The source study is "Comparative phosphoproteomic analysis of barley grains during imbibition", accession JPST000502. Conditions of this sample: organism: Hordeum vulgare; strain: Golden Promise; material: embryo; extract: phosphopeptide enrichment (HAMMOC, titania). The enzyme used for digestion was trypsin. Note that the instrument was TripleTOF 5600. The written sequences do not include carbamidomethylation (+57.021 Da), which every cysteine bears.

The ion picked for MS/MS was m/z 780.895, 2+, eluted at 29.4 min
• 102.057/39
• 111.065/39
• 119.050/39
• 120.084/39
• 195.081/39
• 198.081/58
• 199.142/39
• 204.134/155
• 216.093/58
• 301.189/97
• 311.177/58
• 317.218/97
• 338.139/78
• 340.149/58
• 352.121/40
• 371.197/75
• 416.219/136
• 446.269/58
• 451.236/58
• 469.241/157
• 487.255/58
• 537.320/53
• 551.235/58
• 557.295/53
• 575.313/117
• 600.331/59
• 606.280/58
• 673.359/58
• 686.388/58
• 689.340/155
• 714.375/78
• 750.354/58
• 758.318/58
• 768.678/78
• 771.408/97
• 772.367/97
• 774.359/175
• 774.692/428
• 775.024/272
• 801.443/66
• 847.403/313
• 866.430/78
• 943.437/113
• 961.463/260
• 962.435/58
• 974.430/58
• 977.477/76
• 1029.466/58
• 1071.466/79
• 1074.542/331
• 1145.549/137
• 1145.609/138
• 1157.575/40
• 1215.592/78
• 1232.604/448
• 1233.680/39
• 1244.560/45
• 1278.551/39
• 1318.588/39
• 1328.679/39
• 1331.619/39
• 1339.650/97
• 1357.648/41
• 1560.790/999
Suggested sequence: GSALSALNGTNEEIGK 99%
Calculated monoisotopic mass: 1559.7791 Da; Bonds covered: 12 of 15; Order not shown by the fragments: G1-A3, G15-K16
Interpreted peaks:
• 102.057/39 = ?
• 111.065/39 = ?
• 119.050/39 = ?
• 120.084/39 = ?
• 195.081/39 = ?
• 198.081/58 = ?
• 199.142/39 = ?
• 204.134/155 = y2
• 216.093/58 = ?
• 301.189/97 = ?
• 311.177/58 = b4-H2O
• 317.218/97 = y3
• 338.139/78 = ?
• 340.149/58 = ?
• 352.121/40 = ?
• 371.197/75 = ?
• 416.219/136 = b5
• 446.269/58 = y4
• 451.236/58 = ?
• 469.241/157 = b6-H2O
• 487.255/58 = b6
• 537.320/53 = ?
• 551.235/58 = ?
• 557.295/53 = y5-H2O
• 575.313/117 = y5
• 600.331/59 = b7
• 606.280/58 = ?
• 673.359/58 = y13^2
• 686.388/58 = ?
• 689.340/155 = y6
• 714.375/78 = b8
• 750.354/58 = ?
• 758.318/58 = ?
• 768.678/78 = ?
• 771.408/97 = b9
• 772.367/97 = ?
• 774.359/175 = ?
• 774.692/428 = ?
• 775.024/272 = ?
• 801.443/66 = ?
• 847.403/313 = y8
• 866.430/78 = ?
• 943.437/113 = y9-H2O
• 961.463/260 = y9
• 962.435/58 = ?
• 974.430/58 = ?
• 977.477/76 = ?
• 1029.466/58 = ?
• 1071.466/79 = ?
• 1074.542/331 = y10
• 1145.549/137 = ?
• 1145.609/138 = ?
• 1157.575/40 = ?
• 1215.592/78 = y12-NH3
• 1232.604/448 = y12
• 1233.680/39 = ?
• 1244.560/45 = b13
• 1278.551/39 = ?
• 1318.588/39 = ?
• 1328.679/39 = y13-NH3
• 1331.619/39 = ?
• 1339.650/97 = b14-H2O
• 1357.648/41 = b14
• 1560.790/999 = precursor